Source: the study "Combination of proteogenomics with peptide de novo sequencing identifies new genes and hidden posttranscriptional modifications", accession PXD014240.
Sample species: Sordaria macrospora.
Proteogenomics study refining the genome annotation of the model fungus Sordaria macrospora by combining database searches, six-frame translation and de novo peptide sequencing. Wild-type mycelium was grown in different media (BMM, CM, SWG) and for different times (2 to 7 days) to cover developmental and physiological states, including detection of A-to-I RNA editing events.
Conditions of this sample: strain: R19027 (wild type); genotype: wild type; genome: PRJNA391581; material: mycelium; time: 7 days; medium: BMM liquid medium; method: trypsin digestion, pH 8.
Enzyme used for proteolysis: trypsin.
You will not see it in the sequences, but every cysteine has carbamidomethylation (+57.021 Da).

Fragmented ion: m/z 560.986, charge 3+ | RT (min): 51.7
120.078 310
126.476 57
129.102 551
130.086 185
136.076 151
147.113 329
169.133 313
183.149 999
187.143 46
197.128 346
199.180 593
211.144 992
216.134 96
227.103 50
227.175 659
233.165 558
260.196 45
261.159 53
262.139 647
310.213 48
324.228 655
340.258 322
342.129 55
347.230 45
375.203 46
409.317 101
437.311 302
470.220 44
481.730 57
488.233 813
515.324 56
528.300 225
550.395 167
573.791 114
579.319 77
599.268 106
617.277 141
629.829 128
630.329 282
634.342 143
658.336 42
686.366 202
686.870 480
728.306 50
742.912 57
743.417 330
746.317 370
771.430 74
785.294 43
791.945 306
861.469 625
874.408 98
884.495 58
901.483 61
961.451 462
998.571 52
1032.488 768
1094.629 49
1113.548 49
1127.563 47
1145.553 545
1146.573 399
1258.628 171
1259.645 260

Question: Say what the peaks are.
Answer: 129.10 [y1-H2O], 130.09 [y1-NH3], 147.11 [y1], 169.13 [a2], 197.13 [b2], 262.14 [y2], 310.21 [b3], 324.23 [int(PLI)], 340.26 [int(LIL)], 342.13 [int(PED)], 437.31 [int(PLIL)], 470.22 [y4-H2O], 488.23 [y4], 550.40 [int(PLILL)], 599.27 [y5-H2O], 617.28 [y5], 629.83 [y11^2], 686.37 [y12^2], 728.31 [y6-H2O], 742.91 [y13^2], 746.32 [y6], 874.41 [y7], 961.45 [y8], 1032.49 [y9], 1127.56 [y10-H2O], 1145.55 [y10]

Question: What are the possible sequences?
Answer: VPLILLASKEEPEDK (secure, 99%)

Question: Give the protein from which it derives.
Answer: Dienelactone hydrolase domain-containing protein (SMACR_05023, A0A8S9A2Q1), residues 264 to 278.

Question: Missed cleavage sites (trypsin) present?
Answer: The sequence shows 1: after K9.